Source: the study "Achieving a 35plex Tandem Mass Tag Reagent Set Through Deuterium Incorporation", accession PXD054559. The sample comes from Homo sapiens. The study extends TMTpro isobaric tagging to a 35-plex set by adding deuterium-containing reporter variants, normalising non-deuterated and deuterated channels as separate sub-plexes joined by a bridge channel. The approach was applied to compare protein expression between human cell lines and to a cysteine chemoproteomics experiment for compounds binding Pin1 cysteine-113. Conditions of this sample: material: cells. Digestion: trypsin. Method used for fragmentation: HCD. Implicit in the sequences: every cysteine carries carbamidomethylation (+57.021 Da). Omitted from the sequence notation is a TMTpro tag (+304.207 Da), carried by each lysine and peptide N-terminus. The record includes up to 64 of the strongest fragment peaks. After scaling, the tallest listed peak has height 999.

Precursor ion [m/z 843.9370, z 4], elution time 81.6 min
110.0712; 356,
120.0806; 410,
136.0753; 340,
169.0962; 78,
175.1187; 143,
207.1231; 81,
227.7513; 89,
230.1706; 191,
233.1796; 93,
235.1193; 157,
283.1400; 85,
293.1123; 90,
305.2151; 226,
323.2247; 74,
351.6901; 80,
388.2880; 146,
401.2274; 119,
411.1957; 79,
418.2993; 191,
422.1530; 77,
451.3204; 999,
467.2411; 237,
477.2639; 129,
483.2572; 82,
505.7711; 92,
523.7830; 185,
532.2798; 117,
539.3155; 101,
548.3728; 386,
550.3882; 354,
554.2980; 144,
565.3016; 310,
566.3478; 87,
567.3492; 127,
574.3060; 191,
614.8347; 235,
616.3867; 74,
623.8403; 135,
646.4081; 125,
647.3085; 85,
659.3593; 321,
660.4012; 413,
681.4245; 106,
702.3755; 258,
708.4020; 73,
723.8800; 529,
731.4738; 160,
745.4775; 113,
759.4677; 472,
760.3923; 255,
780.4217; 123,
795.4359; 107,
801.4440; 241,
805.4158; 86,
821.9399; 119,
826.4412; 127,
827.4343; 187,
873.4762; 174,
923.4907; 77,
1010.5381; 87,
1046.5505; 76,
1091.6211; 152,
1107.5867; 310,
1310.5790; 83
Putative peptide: AYHEQLTVAEITNACFEPANQMVK (99%)
Modified residues: only the fixed ones | Molecular formula: C136[13C]14H236N34[15N]4O45S2 | Monoisotopic mass: 3371.7139 Da | Mass error: +1.5 ppm | Backbone bonds with an ion: 14 of 23 | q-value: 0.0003 | Measured neutral mass: 3371.719 Da
Ions assigned: 451.3204 y1; 550.3882 y2; 681.4245 y3; 1091.6211 y7; 539.3155 b2; 805.4158 b4; 467.2411 b5++; 1046.5505 b6; 523.7830 b6++; 574.3060 b7++; 623.8403 b8++; 659.3593 b9++; 723.8800 b10++; 780.4217 b11++; 923.4907 b14++; 565.3016 b7-H2O++; 614.8347 b8-H2O++; 821.9399 b12-H2O++; 169.0962 int. PA; 283.1400 int. PAN; 411.1957 int. PANQ; 110.0712 imm H; 120.0806 imm F; 136.0753 imm Y; 305.2151 intact tag
Probably co-isolated: GDPQVYEELFSYSCPK [z=3] - 477.2639 b2; 548.3728 y2; 702.3755 b4; 708.4020 y3; 795.4359 y4; 801.4440 b5